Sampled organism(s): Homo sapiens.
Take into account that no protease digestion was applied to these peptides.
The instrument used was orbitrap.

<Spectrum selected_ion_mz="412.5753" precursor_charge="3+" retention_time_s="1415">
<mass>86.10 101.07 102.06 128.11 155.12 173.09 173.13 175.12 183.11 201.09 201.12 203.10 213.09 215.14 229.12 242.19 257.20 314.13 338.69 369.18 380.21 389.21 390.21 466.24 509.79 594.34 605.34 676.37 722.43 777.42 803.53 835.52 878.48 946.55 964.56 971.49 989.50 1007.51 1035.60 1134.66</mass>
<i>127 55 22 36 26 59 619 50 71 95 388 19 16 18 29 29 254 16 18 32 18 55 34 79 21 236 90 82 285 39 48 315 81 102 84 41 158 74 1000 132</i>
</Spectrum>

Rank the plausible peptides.
  TVAEIKKQYR (prob. 99%)

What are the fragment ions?
175.12 → y1
466.24 → y3
594.34 → y4
722.43 → y5
835.52 → y6
964.56 → y7
1035.60 → y8
1134.66 → y9
201.12 → b2
946.55 → y7-H2O
509.79 → y8-NH3^2
183.11 → b2-H2O
173.13 → a2
173.09 → int AE-CO
201.09 → int AE
242.19 → int IK
257.20 → int KK
86.10 → immonium L/I
101.07 → immonium Q
102.06 → immonium E
Apparently also in the isolation window: DLETTASKTNR, charge 3, m/z 412.55; its peaks: b2 229.12, y3 390.21, y5 605.34, y6 676.37, y7 777.42, y9 1007.51